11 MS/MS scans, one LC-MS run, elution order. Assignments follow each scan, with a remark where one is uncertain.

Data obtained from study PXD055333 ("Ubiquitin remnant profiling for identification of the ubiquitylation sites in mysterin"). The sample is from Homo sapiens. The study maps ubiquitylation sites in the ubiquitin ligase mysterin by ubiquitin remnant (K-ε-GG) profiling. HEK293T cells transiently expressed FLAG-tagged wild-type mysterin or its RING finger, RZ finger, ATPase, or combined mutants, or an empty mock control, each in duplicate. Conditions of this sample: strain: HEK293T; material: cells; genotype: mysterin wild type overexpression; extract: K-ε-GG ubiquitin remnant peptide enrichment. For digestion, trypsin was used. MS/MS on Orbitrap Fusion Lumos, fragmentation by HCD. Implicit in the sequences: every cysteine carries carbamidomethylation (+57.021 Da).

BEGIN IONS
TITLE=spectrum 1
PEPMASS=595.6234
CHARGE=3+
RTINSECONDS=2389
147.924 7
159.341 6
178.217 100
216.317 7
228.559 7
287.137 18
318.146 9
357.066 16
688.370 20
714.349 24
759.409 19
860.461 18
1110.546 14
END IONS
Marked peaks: 688.37: y5 | 759.41: y6 +A | 860.46: y7 +T | 1110.55: y9 +SY | 714.35: y12^2 +PGY | 287.14: b3 +TGQ | 318.15: internal-PGY
Peptide candidates:
#1 TGQAPGYSYTAANK[GG]NK: 0.85
#2 something else: 0.15
Modifications: a diglycine remnant of ubiquitin on K14
Species: Homo sapiens
Observed mass: 1783.848 Da

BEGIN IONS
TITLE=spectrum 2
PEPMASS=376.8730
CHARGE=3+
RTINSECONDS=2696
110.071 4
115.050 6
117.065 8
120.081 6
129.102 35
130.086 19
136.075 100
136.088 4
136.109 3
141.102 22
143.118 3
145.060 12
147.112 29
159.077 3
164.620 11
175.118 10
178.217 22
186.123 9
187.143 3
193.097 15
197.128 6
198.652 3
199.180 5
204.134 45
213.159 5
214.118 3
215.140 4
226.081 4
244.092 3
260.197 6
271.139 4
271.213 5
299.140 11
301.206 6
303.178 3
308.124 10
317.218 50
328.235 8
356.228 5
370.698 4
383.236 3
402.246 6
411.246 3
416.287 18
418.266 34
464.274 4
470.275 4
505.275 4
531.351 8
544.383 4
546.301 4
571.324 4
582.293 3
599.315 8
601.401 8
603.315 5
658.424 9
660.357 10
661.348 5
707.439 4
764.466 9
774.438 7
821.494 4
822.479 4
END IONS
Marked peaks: 147.11: y1 +K | 204.13: y2 +G | 317.22: y3 +L | 416.29: y4 +V | 658.42: y5 +K[GG] | 821.49: y6 +Y | 411.25: y6^2 | 145.06: b2 +SG | 308.12: b3 +Y | 129.10: y1-H2O | 130.09: y1-NH3 | 186.12: y2-H2O | 117.07: a2 | 213.16: internal-VL | 505.28: internal-YK[GG]V | 136.08: immonium Y
Peptide candidates:
#1 SGYYK[GG]VLGK: 0.99
Modifications: a diglycine remnant of ubiquitin on K5
Species: Homo sapiens
Observed mass: 1127.597 Da

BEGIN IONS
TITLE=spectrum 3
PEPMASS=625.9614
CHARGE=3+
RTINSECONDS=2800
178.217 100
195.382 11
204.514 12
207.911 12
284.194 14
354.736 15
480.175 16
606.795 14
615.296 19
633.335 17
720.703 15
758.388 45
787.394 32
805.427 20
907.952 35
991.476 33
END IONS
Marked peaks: 633.34: y4 | 805.43: y6 +TA | 991.48: y8 +GE | 787.39: y6-H2O | 615.30: y10-H2O^2
Peptide candidates:
#1 [Gln->pyro-Glu]-QDTTSIQQGETASK[GG]ER: 0.60
#2 something else: 0.40
Observed mass: 1874.862 Da

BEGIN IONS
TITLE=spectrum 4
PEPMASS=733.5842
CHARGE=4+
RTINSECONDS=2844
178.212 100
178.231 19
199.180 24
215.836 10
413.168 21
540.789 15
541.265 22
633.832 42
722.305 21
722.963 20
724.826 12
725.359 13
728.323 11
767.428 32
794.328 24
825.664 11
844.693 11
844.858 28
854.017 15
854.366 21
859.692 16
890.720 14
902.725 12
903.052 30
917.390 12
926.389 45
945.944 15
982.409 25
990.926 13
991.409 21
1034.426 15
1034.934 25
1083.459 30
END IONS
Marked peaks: 794.33: y12^2 | 844.86: y13^2 +T | 926.39: y14^2 +Y | 1034.43: y16^2 +SE | 722.31: y17^3 +P | 859.69: y21^3 | 767.43: b7 | 540.79: b10^2 +PSE | 917.39: y14-H2O^2 | 199.18: a2 | 413.17: internal-PGEE | 1034.93: y16^2 isotope
Peptide candidates:
#1 LLKPGEEPSEYTDEEDTKDHNK[GG]QD: 0.45
#2 LLKPGEEPSEYTDEEDTK[GG]DHNKQD: 0.40
Species: Homo sapiens
Observed mass: 2930.308 Da

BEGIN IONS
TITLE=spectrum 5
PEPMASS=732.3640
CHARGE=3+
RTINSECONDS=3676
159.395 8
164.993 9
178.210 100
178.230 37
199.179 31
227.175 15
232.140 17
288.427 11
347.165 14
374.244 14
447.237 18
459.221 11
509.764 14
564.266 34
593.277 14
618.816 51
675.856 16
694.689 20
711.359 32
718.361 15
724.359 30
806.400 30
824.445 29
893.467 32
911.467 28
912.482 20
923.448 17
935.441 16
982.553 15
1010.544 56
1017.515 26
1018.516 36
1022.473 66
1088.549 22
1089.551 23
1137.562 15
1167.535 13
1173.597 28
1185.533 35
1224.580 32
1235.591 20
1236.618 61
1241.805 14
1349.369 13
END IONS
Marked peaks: 564.27: y6 | 806.40: y7 +K[GG] | 935.44: y8 +E | 1022.47: y9 +S | 1185.53: y10 +Y | 593.28: y10^2 | 711.36: b6 | 824.45: b7 +I | 911.47: b8 +S | 1010.54: b9 +V | 1173.60: b10 +Y | 459.22: y8-H2O^2 | 1167.54: y10-H2O | 893.47: b8-H2O | 447.24: b8-H2O^2 | 982.55: a9
Peptide candidates:
#1 [Acetyl]-ACARPLISVYSEK[GG]GESSGK: 0.85
#2 [Acetyl]-ACARPLISVYSEKGESSGK[GG]: 0.05
Modifications: acetylation on the N-terminus and a diglycine remnant of ubiquitin on K13
Species: Homo sapiens
Observed mass: 2194.070 Da

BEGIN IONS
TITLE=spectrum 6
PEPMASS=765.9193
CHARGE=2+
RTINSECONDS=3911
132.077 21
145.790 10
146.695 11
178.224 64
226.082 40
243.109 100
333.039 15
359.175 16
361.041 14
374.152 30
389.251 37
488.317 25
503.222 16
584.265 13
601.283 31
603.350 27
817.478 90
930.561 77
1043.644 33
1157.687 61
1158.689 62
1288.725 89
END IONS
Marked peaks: 389.25: y2 +K[GG]K | 488.32: y3 +V | 603.35: y4 +D | 817.48: y6 +TL | 930.56: y7 +L | 1043.64: y8 +L | 1157.69: y9 +N | 1288.73: y10 +M | 243.11: b2 +NQ | 374.15: b3 +M | 601.28: b5 +NL | 226.08: b2-NH3 | 359.18: internal-MNL | 1158.69: y9 isotope
Peptide candidates:
#1 NQMNLLTLDVK[GG]K: 0.90
#2 NQMNLLTLDVKK[GG]: 0.10
Modifications: a diglycine remnant of ubiquitin on K11
Species: Homo sapiens
Observed mass: 1529.824 Da

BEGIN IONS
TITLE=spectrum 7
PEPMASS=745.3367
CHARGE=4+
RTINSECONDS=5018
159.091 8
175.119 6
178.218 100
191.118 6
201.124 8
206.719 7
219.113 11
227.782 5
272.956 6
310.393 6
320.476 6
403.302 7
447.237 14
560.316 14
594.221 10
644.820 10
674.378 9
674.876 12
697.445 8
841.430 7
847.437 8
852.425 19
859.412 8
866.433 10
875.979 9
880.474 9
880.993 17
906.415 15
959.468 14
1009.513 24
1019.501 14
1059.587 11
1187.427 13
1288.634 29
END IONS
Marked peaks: 447.24: y4 | 560.32: y5 +I | 852.43: y7 +YE | 1187.43: b9 | 594.22: b9^2 | 159.09: immonium W
Peptide candidates:
#1 WLHCDACEDVCDK[GG]PLLYEIGWGK: 0.60
#2 something else: 0.40
Observed mass: 2977.318 Da

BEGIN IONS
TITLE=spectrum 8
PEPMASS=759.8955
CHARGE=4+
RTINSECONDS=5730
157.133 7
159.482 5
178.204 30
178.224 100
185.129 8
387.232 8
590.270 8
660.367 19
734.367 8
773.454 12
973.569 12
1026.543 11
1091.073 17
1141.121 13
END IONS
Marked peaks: 660.37: y6 | 773.45: y7 +I | 387.23: y7^2 | 973.57: y9 +SI | 185.13: b2 +IA | 157.13: a2
Peptide candidates:
#1 IATEDDLVEMQGYK[GG]DKLSIIGEVLSR: 0.30
#2 IATEDDLVEMQGYKDK[GG]LSIIGEVLSR: 0.25
#3 something else: 0.45
Observed mass: 3035.553 Da

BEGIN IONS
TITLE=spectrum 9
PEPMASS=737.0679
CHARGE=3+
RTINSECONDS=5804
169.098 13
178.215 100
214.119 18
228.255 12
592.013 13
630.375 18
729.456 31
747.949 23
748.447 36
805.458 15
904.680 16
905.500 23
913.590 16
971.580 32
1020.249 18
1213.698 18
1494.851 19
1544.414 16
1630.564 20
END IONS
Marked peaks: 630.38: y5 | 729.46: y6 +V | 971.58: y8 +EI | 1213.70: y9 +K[GG] | 747.95: y12^2 +PAL | 805.46: y13^2 +D | 905.50: y15^2 +AE | 214.12: b2 +VN | 748.45: y12^2 isotope
Peptide candidates:
#1 VNWAEDPALK[GG]EIVLQLEK: 0.90
Modifications: a diglycine remnant of ubiquitin on K10
Species: Homo sapiens
Observed mass: 2208.182 Da

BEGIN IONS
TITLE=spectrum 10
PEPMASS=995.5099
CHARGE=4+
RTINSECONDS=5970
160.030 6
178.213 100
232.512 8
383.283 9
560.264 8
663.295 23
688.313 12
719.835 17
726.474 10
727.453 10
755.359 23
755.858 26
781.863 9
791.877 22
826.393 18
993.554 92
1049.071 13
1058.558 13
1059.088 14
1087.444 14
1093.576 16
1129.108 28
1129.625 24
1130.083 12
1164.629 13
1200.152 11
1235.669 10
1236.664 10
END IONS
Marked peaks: 726.47: y5 | 993.55: y15^2 | 1093.58: y17^2 +AE | 1129.11: y18^2 +A | 1164.63: y19^2 +A | 1200.15: y20^2 +A | 1235.67: y21^2 +A | 688.31: b7 | 1049.07: y16-H2O^2
Peptide candidates:
#1 CGTLGAQPDGEPAALAAAAAAEPPFYKDVWQVIVK[GG]PR: 0.45
#2 CGTLGAQPDGEPAALAAAAAAEPPFYK[GG]DVWQVIVKPR: 0.15
#3 something else: 0.40
Observed mass: 3978.010 Da

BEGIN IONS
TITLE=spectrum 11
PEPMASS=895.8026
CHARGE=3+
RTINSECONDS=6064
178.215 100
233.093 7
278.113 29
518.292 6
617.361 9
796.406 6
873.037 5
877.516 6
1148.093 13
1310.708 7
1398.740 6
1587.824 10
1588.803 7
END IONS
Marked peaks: 518.29: y3 +K[GG]EK | 617.36: y4 +V | 877.52: y6 +FL | 1310.71: y10 | 1587.82: y12 +YN | 1148.09: y19^2 | 278.11: b2 +YN
Peptide candidates:
#1 YNLPESAPLIYNSFAQFLVK[GG]EK: 0.90
Modifications: a diglycine remnant of ubiquitin on K20
Species: Homo sapiens
Observed mass: 2684.386 Da